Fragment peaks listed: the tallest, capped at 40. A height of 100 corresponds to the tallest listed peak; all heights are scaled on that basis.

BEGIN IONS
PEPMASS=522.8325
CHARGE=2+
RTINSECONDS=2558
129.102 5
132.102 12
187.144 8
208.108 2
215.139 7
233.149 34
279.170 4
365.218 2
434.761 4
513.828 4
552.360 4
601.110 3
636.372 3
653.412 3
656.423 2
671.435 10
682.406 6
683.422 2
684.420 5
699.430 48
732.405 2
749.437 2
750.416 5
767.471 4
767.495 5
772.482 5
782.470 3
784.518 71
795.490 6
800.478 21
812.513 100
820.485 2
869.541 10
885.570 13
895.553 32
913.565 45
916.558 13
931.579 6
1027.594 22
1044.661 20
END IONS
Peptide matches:
1) KPRGLFITI (confident, 99%)
Bonds covered: 5 of 8
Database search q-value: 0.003
From protein: NADP-dependent malic enzyme (ME1, P48163)
Location: 119-127
Organism: Homo sapiens
Order not shown by the fragments: P2-L5
Fragment ions: 812.513 is b7, 784.518 is a7, 699.430 is b6, 913.565 is b8, 233.149 is y2, 895.553 is b8-H2O, 1044.661 is p, 885.570 is a8, 916.558 is y8, 132.102 is y1, 671.435 is a6, 215.139 is y2-H2O, 682.406 is b6-NH3, 795.490 is b7-NH3, 684.420 is internal-PRGLFI, 513.828 is p-H2O^2, 552.360 is b5

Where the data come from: The sample originates from Homo sapiens. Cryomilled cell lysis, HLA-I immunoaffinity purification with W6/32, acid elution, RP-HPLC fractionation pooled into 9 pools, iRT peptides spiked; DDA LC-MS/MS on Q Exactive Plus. Sample details: strain: C1R.B*07:02; material: B-lymphoblastoid cells; genotype: transfected with HLA-B*07:02; treatment: uninfected; extract: HLA class I peptides immunopurified with W6/32 antibody; fraction: pool 9. The samples were not digested with a protease.